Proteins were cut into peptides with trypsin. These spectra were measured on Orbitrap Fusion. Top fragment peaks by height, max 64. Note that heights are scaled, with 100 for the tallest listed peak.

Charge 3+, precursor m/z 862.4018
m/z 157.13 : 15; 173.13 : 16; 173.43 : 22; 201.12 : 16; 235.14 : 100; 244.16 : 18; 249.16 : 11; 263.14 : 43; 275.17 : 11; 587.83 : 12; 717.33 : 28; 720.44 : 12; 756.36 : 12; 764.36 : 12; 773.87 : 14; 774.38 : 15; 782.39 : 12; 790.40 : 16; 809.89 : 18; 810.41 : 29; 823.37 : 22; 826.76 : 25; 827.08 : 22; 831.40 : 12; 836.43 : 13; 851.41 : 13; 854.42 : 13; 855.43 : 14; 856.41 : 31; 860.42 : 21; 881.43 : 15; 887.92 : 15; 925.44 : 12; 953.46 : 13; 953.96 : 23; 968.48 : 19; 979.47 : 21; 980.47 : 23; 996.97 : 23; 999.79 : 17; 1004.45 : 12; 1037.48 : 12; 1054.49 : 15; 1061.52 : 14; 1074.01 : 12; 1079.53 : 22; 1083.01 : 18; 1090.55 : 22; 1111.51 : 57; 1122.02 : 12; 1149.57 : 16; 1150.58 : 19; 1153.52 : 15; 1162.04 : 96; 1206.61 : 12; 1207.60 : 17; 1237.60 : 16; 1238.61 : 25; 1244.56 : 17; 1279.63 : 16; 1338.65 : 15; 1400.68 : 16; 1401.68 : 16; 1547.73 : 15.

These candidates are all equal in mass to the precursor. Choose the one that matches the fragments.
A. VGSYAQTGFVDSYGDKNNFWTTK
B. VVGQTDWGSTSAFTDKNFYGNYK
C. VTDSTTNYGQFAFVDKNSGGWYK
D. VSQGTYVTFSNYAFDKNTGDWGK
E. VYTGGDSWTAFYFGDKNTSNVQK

E: VYTGGDSWTAFYFGDKNTSNVQK.

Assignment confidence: confident
Labelled peaks: y2 = 275.17, y7 = 790.40, y10 = 1090.55, y11 = 1237.60, y12 = 1400.68, y13 = 1547.73, y13²⁺ = 774.38, y14²⁺ = 809.89, y15²⁺ = 860.42, y16²⁺ = 953.46, y17²⁺ = 996.97, y18²⁺ = 1054.49, y19²⁺ = 1083.01, y20²⁺ = 1111.51, y21²⁺ = 1162.04, b2 = 263.14, y15-H2O²⁺ = 851.41, y21-NH3²⁺ = 1153.52, a2 = 235.14, p-H2O³⁺ = 856.41, y16²⁺+i = 953.96, y11+i = 1238.61, y12+i = 1401.68